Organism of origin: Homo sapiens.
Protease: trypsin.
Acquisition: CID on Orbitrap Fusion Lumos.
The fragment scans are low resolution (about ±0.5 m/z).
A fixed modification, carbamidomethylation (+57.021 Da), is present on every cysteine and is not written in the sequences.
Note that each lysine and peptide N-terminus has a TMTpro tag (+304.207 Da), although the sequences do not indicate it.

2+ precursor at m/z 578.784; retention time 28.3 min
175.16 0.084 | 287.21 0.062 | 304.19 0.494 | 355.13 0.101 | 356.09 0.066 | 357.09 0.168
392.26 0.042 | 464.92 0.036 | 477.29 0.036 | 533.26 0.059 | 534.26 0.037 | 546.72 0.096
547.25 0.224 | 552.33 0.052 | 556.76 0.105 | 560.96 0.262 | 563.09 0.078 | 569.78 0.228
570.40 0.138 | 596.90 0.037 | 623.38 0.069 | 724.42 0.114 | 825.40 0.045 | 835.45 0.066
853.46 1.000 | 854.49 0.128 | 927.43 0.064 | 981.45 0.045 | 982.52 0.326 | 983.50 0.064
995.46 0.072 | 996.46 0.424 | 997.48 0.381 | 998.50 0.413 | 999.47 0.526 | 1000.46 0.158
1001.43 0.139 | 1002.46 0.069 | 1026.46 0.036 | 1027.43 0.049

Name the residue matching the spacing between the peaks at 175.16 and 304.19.
The step is 129.03; glutamate (E) has residue mass 129.04 and matches it.

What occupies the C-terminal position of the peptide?
The residue is arginine (R).

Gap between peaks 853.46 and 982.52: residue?
Here the gap is 129.06, a match for glutamate (E) with its residue mass of 129.04.

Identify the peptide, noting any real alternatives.
SCATEER
Est. probability: 0.99

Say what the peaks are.
175.16 is y1; 287.21 is y2-NH3; 304.19 is y2; 392.26 is b1; 552.33 is b2; 569.78 is p-H2O 2+; 623.38 is b3; 724.42 is b4; 825.40 is a5; 835.45 is b5-H2O; 853.46 is b5; 854.49 is b5 isotope; 982.52 is b6; 983.50 is b6 isotope

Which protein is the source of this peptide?
NPC intracellular cholesterol transporter 1 (NPC1, O15118), residues 1260 to 1266.

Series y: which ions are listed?
y1 and y2.

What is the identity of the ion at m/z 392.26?
m/z 392.26 = b1; the first residue (S), charge 1+.